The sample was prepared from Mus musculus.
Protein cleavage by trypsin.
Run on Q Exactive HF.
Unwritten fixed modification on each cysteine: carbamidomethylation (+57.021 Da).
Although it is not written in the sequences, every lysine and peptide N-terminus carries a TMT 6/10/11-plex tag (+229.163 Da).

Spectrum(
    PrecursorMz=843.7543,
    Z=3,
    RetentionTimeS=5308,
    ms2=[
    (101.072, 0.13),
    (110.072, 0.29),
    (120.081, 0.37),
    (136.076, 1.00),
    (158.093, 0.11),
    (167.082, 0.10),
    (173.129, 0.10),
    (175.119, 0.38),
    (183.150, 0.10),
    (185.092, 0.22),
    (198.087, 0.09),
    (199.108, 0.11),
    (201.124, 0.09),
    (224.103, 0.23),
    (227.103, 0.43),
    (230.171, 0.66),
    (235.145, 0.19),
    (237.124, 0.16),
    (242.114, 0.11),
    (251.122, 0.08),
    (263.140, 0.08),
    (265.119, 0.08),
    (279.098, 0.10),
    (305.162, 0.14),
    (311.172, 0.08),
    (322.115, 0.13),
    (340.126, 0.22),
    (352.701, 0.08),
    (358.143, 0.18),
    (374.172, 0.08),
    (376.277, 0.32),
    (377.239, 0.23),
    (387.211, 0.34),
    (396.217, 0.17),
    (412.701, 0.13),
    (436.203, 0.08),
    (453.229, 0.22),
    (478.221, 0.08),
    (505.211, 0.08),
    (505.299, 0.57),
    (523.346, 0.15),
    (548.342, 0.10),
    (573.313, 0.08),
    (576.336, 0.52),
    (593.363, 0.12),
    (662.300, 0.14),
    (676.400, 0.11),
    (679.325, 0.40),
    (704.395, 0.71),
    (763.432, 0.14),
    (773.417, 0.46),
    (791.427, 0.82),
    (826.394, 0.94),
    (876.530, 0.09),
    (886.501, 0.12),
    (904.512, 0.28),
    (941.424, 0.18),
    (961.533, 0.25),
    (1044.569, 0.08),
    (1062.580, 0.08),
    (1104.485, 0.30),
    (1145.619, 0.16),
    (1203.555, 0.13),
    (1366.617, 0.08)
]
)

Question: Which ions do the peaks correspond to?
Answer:
101.072  imm(Q)
120.081  imm(F)
136.076  imm(Y)
158.093  y1-NH3
173.129  int SL-CO
175.119  y1
199.108  int PE-CO
201.124  int SL
227.103  int PE
230.171  whole tag
235.145  int YV-CO
237.124  int TY-CO
263.140  int YV
265.119  int TY
279.098  int YD
305.162  y2-NH3
358.143  int PEM
374.172  int FPE
377.239  b1
436.203  y3-NH3
453.229  y3
505.211  int FPEM
505.299  b2
548.342  a3
576.336  b3
662.300  y5-NH3
676.400  a4
679.325  y5
704.395  b4
763.432  a5
773.417  b5-H2O
791.427  b5
826.394  y6
886.501  b6-H2O
904.512  b6
941.424  y7
961.533  b7
1044.569  b8-H2O
1062.580  b8
1104.485  y8
1145.619  b9-H2O
1203.555  y9
1366.617  y10

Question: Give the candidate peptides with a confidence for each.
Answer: FQAQSLGTTYVYDFPEMFR - very high, 99%

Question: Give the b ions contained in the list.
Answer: b1, b2, b3, b4, b5, b6, b7 and b8.

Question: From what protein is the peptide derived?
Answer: Acetyl-CoA carboxylase 2 (Acacb, E9Q4Z2), residues 1697 to 1715.

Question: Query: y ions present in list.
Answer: y1, y3, y5, y6, y7, y8, y9 and y10.